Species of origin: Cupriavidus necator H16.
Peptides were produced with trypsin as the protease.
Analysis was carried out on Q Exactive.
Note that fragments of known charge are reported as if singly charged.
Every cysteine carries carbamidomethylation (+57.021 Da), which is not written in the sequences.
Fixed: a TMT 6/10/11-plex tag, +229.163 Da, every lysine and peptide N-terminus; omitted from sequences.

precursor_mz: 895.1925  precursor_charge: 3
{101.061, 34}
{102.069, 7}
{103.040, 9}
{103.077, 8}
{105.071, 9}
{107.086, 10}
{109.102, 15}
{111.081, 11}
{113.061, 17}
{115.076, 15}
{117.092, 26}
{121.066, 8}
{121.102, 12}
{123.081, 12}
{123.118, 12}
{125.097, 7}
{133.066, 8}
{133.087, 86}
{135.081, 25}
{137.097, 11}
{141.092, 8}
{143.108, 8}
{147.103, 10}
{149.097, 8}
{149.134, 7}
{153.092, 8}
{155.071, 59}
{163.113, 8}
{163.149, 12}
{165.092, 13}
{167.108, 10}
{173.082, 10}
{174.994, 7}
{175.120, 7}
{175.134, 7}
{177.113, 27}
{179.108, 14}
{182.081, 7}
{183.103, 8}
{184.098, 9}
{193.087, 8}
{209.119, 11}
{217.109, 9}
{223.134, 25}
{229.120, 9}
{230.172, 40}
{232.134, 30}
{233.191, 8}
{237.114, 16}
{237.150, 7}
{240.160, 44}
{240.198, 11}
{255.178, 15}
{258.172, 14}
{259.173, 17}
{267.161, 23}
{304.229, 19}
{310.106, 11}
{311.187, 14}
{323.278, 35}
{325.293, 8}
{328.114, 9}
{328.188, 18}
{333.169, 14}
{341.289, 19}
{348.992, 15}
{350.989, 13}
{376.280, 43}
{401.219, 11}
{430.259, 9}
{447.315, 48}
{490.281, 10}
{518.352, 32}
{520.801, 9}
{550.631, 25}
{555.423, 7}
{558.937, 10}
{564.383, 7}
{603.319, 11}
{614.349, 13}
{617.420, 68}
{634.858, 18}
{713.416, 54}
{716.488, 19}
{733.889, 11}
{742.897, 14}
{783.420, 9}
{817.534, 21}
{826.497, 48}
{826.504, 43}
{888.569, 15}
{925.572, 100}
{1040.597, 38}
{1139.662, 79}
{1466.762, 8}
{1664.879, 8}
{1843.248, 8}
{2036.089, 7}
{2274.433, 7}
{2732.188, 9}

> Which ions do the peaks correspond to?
{"y1": 376.280, "y2": 447.315, "y3": 518.352, "y4": 617.420, "y5": 716.488, "y6": 817.534, "y7": 888.569, "b5": 614.349, "b6": 713.416, "b7": 826.497, "b8": 925.572, "b9": 1040.597, "b10": 1139.662, "b13-H2O": 1466.762, "internal-LVD": 328.188, "intact tag": 230.172}

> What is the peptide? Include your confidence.
QAGGAVLVDVEDTVVLATVVAAK
Estimated confidence: almost certain, 98%

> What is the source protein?
Polyribonucleotide nucleotidyltransferase (pnp, Q0KCT4), residues 28 to 50.

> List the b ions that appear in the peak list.
b5, b6, b7, b8, b9 and b10.

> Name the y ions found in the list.
y1, y2, y3, y4, y5, y6 and y7.